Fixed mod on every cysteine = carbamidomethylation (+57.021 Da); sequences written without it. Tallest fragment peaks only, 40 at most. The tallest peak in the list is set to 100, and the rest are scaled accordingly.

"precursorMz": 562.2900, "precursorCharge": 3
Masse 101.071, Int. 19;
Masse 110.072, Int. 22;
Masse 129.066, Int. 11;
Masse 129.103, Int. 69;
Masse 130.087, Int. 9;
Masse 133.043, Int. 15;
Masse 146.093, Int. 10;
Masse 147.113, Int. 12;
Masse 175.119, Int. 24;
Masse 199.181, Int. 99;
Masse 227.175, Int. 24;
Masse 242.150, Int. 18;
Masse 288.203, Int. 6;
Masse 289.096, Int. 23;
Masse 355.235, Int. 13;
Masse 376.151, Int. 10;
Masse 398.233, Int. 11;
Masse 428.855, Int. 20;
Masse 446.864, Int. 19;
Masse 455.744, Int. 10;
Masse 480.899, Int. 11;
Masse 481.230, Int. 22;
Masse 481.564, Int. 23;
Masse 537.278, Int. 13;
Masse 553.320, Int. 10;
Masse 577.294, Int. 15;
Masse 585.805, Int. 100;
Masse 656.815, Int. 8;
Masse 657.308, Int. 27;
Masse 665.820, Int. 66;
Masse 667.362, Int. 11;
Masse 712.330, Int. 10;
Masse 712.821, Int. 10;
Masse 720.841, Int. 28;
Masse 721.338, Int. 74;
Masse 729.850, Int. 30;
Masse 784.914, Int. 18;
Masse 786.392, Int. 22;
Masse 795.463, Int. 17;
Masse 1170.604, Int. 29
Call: LLQCPYDKNHQIR
How sure: near certain
PTMs: only the fixed ones
Theoretical neutral mass: 1683.8515 Da
Precursor mass error: -2.0 ppm
Explained intensity: 75%
Protein: Gametocyte-specific factor 1 (GTSF1, Q8WW33)
Location: 14-26
Precursor neutral mass: 1683.848 Da
Assignments:
* 101.071 = Imm-Q
* 110.072 = Imm-H
* 133.043 = Imm-C(cam)
* 175.119 = y_1
* 199.181 = a_2
* 227.175 = b_2
* 242.150 = int. LQ
* 288.203 = y_2
* 289.096 = int. QC
* 355.235 = b_3
* 376.151 = int. PYD
* 398.233 = y_6++
* 455.744 = y_7++
* 537.278 = y_8++
* 553.320 = y_4
* 577.294 = y_9-NH3++
* 585.805 = y_9++
* 656.815 = y_10-H2O++
* 657.308 = y_10-NH3++
* 665.820 = y_10++
* 667.362 = y_5
* 720.841 = y_11-H2O++
* 721.338 = y_11-NH3++
* 729.850 = y_11++
* 786.392 = y_12++
* 795.463 = y_6
* 1170.604 = y_9

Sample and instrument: Biological source: Homo sapiens. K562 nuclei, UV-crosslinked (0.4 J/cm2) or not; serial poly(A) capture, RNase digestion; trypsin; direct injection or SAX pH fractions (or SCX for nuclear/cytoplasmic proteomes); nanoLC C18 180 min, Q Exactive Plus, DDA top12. The enzyme used for digestion was trypsin. Acquired with HCD fragmentation.